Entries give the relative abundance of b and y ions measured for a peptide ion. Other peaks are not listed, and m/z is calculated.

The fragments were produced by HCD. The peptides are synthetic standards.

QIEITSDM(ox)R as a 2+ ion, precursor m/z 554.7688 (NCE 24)
175.119 : 1 y1
242.150 : 19 b2
313.134 : 4 y5++
322.154 : 19 y2
369.676 : 7 y6++
371.193 : 9 b3
434.197 : 3 y7++
437.181 : 7 y3
484.277 : 3 b4
524.213 : 33 y4
625.261 : 100 y5
738.345 : 30 y6
787.383 : 1 b7
867.388 : 58 y7
980.472 : 2 y8

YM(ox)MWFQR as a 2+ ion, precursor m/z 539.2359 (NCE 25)
175.119 : 6 y1
303.178 : 6 y2
311.106 : 36 b2
384.187 : 1 y5++
442.146 : 11 b3
450.246 : 20 y3
457.704 : 11 y6++
628.226 : 3 b4
636.325 : 31 y4
767.366 : 100 y5
775.294 : 1 b5
903.353 : 1 b6
914.401 : 11 y6

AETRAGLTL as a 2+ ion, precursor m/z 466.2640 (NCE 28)
132.102 : 47 y1
201.087 : 22 b2
233.150 : 56 y2
400.717 : 11 b8++
458.236 : 7 b4
529.273 : 3 b5
586.294 : 13 b6
630.393 : 5 y6
699.378 : 100 b7
731.441 : 56 y7
800.426 : 66 b8
860.484 : 5 y8

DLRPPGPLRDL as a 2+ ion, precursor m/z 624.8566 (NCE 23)
132.102 : 1 y1
229.118 : 1 b2
247.129 : 1 y2
385.219 : 11 b3
432.751 : 3 y8++
501.796 : 4 b9++
510.801 : 7 y9++
559.309 : 9 b10++
567.343 : 100 y10++
613.367 : 1 y5
733.399 : 1 b7
767.441 : 1 y7
846.483 : 1 b8
864.494 : 9 y8